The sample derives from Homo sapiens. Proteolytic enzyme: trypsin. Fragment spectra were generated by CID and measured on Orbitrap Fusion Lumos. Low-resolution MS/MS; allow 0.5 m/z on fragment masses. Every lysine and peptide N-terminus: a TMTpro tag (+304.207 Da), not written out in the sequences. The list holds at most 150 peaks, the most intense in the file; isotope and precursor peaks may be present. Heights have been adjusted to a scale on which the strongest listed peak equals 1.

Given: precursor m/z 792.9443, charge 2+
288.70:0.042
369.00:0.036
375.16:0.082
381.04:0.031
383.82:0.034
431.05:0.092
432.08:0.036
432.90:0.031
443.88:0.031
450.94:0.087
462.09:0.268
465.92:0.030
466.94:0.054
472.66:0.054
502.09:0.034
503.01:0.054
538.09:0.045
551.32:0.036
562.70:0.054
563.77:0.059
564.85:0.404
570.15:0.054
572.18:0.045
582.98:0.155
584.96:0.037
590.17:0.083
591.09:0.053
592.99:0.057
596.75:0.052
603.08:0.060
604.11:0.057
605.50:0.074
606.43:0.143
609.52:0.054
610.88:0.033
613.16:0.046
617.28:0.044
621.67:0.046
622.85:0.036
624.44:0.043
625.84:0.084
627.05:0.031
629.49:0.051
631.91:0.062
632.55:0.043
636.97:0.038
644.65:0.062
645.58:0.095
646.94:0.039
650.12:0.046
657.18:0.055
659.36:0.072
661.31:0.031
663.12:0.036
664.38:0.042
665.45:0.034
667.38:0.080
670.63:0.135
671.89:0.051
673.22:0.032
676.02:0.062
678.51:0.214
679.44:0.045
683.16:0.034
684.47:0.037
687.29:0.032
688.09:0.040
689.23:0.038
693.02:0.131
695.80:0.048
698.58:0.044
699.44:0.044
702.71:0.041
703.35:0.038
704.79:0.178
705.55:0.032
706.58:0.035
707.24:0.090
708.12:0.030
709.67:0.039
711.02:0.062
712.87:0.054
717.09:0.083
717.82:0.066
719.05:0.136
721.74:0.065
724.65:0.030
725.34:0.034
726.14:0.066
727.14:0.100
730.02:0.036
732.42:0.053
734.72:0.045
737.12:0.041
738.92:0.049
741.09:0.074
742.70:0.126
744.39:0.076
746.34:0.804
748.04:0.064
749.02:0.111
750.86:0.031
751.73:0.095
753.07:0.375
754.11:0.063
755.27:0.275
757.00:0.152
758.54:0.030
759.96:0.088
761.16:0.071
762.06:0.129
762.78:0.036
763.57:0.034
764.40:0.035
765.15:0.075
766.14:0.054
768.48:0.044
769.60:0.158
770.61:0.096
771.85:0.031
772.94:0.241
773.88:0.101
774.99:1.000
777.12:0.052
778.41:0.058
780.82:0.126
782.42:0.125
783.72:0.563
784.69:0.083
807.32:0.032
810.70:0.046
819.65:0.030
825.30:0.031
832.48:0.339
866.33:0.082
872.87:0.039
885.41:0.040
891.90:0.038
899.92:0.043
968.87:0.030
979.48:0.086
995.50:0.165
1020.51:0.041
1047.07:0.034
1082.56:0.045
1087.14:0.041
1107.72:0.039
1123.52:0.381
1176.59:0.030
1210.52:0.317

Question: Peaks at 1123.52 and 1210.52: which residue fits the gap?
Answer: For a gap of 87.00, the match is serine (S), with residue mass 87.03.

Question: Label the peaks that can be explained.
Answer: 375.16 y_4; 462.09 y_5; 572.18 y_6-H2O; 590.17 y_6; 606.43 b_3; 753.07 y_7; 754.11 y_7 isotope; 783.72 precursor-H2O++; 832.48 b_5; 866.33 y_8; 979.48 y_9; 995.50 b_6; 1123.52 b_7; 1210.52 b_8

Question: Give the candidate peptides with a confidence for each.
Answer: STLLLYQSPTTG
Assignment confidence: confident, 99%
Competing matches: none close

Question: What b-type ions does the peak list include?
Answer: b3, b5, b6, b7 and b8.

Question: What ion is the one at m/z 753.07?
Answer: m/z 753.07 is labelled y_7, which refers to the last 7 residues (YQSPTTG), charge 1+.

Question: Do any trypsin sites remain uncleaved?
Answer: Missed sites: 0.

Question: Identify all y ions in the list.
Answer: y4, y5, y6, y7, y8 and y9.